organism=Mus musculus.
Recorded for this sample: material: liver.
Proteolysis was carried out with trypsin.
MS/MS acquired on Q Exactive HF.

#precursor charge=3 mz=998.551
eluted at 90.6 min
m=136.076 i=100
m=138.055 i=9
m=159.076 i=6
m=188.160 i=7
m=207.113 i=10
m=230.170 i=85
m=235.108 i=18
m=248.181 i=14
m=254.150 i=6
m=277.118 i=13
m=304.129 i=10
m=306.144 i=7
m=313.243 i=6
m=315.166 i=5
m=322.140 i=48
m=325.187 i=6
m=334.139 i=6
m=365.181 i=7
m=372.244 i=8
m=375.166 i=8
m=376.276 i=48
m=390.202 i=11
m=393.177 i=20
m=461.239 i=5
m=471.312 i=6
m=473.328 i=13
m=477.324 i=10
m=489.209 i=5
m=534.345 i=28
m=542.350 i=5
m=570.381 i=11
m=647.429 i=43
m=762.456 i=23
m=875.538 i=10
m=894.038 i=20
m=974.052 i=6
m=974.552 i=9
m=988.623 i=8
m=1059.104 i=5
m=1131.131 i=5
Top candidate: SAYALGGLGSGIC(+57.02)PNK(+229.16)ETLIDLGTK(+229.16) - almost certain
Modified residues: carbamidomethylation on C13, a TMT 6/10/11-plex tag on K16 and a TMT 6/10/11-plex tag on K25
Formula: C126[13C]8H223N31[15N]2O41S
Explained intensity: 80%
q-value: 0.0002
Protein match: Carbamoyl-phosphate synthase [ammonia], mitochondrial (Cps1, Q8C196)
Residues: 588-612
Taxon: Mus musculus
Order taken from the database: S1-A2, L5-L8, G9-S10, G11-I12, P14-T18
Annotation: {"immonium Y": 136.08, "b2": 159.08, "int. AY-CO": 207.11, "tag ion": 230.17, "int. AY": 235.11, "b3-H2O": 304.13, "int. AYA": 306.14, "int. GLGS": 315.17, "b3": 322.14, "a4": 365.18, "b4-H2O": 375.17, "y1": 376.28, "b4": 393.18, "y2": 477.32, "y3": 534.35, "y4": 647.43, "y5": 762.46, "y6": 875.54, "y12(2+)": 894.04, "y13(2+)": 974.05, "y13(2+) M+1": 974.55, "y7": 988.62, "y15(2+)": 1059.10, "y17(2+)": 1131.13}